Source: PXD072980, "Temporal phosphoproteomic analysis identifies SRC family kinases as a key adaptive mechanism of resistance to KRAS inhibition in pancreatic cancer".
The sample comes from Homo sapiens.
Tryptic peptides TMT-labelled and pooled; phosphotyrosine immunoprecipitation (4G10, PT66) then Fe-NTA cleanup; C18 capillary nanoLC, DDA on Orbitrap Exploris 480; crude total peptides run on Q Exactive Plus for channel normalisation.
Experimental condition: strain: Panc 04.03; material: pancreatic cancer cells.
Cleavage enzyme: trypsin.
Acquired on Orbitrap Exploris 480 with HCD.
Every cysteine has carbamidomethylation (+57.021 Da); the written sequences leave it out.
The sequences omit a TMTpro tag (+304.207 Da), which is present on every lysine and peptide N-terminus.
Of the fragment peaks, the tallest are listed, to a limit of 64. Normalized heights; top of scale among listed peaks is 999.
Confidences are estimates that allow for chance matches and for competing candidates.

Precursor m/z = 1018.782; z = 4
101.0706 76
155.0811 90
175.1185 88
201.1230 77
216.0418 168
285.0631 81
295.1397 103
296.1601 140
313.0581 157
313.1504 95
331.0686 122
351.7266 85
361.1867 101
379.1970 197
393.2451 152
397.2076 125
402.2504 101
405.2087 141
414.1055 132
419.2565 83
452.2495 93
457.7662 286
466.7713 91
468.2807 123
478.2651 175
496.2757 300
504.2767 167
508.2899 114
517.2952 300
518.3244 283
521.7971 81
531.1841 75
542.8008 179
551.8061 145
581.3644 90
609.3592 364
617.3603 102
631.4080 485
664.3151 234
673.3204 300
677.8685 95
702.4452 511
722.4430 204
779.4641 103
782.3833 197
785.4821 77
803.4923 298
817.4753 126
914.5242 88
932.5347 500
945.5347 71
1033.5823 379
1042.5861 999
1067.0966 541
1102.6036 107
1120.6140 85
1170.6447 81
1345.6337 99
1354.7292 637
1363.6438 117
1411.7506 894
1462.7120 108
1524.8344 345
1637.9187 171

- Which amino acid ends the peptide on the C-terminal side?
  Arginine (R)

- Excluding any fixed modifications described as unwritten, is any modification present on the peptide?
  Yes. Modification(s): phosphorylation on Y9.

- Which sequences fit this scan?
  NVIATETSY[Phospho]VTGSTMPPTTVILGPSQPQSLIVTER
ID confidence: 98%

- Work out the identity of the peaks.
  101.0706 (immonium Q); 155.0811 (int(GP)); 175.1185 (y1); 201.1230 (int(VT)); 216.0418 (immonium Y(ph)); 295.1397 (int(PSQ-H2O)); 296.1601 (int(PPT)); 313.0581 (int(SY[Phospho]-H2O)); 313.1504 (int(PSQ)); 331.0686 (int(SY[Phospho])); 397.2076 (int(PPTT)); 405.2087 (y3); 419.2565 (b1); 496.2757 (int(PPTTV)); 504.2767 (y4); 518.3244 (b2); 521.7971 (y9²⁺); 531.1841 (int(TSY[Phospho]V)); 609.3592 (int(PPTTVI)); 617.3603 (y5); 631.4080 (b3); 677.8685 (y12²⁺); 702.4452 (b4); 785.4821 (b5-H2O); 803.4923 (b5); 817.4753 (y7); 914.5242 (b6-H2O); 932.5347 (b6); 945.5347 (y8); 1033.5823 (b7); 1042.5861 (y9); 1067.0966 (y20²⁺); 1102.6036 (b8-H2O); 1120.6140 (b8); 1170.6447 (y10); 1345.6337 (b9-H2O); 1354.7292 (y12); 1363.6438 (b9); 1411.7506 (y13); 1462.7120 (b10); 1524.8344 (y14); 1637.9187 (y15)

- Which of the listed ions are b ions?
  b1, b2, b3, b4, b5, b6, b7, b8, b9 and b10.